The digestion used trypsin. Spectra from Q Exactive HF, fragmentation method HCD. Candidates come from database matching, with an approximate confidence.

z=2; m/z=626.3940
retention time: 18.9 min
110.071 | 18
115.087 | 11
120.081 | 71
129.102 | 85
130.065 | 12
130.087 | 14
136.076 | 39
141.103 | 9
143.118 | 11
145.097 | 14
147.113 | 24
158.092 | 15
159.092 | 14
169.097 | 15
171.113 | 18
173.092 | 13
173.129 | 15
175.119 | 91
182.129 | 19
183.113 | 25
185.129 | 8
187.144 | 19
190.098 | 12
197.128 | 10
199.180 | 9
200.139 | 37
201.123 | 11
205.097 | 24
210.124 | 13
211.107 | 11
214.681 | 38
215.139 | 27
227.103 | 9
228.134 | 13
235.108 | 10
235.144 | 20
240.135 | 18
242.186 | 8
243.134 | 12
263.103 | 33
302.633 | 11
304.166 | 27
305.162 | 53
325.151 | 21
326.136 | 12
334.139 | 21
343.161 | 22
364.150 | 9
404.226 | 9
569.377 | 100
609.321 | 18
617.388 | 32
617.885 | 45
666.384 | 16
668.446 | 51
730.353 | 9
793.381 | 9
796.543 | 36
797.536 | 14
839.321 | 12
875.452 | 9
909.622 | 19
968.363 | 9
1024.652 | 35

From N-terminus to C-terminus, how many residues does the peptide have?
11 residues in total.

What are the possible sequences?
1) QVDLKVPVVVR - high

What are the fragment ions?
y_1-NH3 158.092, y_1 175.119, a_2 200.139, b_2-H2O 210.124, b_2-NH3 211.107, b_2 228.134, b_3-H2O 325.151, b_3-NH3 326.136, b_3 343.161, y_5 569.377, parent-H2O^2+ 617.388, parent-NH3^2+ 617.885, b_6-NH3 666.384, y_6 668.446, y_7 796.543, y_8 909.622, y_9 1024.652

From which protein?
Succinate--CoA ligase [ADP-forming] subunit beta, mitochondrial (LOC100835038, I1IBP6), residues 373 to 383.

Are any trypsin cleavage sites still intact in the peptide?
Yes, 1; the enzyme did not cut after K5.

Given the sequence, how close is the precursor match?
A theoretical m/z of 626.3928 puts the error at +1.9 ppm.

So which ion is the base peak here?
m/z 569.377 is assigned as y_5, that is, the last 5 residues (PVVVR), charge 1+.